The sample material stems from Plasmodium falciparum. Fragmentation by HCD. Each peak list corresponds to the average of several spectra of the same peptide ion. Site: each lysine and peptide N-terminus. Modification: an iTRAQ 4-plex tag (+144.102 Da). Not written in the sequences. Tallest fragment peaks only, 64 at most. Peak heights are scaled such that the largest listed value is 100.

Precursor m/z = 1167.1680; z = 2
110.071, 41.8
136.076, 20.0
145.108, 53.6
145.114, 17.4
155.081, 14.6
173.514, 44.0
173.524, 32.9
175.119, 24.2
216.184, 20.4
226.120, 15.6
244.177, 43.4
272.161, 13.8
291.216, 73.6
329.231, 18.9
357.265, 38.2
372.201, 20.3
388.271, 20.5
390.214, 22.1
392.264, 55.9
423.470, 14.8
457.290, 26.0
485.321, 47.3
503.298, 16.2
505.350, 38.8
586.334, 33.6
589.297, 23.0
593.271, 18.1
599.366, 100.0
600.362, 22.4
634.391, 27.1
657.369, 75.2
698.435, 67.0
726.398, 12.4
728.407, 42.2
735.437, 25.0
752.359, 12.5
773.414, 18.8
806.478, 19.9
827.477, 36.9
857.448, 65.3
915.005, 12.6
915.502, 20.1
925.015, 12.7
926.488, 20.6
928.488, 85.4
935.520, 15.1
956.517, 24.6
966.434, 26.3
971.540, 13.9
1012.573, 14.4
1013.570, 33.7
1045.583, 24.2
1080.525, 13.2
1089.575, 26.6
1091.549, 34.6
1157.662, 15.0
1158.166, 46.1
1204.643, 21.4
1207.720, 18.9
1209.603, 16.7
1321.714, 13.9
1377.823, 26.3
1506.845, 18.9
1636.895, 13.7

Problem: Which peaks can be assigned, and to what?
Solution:
- 145.108: tag ion
- 216.184: a1+
- 244.177: b1+
- 291.216: y1+
- 357.265: b2+
- 392.264: y2+
- 485.321: b3+
- 505.350: y3+
- 599.366: b4+
- 600.362: b4+ M+1
- 634.391: y4+
- 698.435: b5+
- 735.437: y5+
- 806.478: y6+
- 827.477: b6+
- 915.005: b14++
- 915.502: b14++ M+1
- 925.015: y14++
- 935.520: y7+
- 956.517: b7+
- 971.540: b15++
- 1045.583: y16++
- 1158.166: precursor-H2O++
- 1207.720: y8+
- 1377.823: y10+
- 1506.845: y11+

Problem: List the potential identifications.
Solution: VLQNVEEGLKEATELTK
Estimated probability: 0.99

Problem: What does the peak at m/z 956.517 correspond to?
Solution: m/z 956.517 is identified as b7+, representing the first 7 residues (VLQNVEE), charge 1+.

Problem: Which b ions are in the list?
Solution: b1, b2, b3, b4, b5, b6, b7, b14 and b15.

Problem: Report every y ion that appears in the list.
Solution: y1, y2, y3, y4, y5, y6, y7, y8, y10, y11, y14 and y16.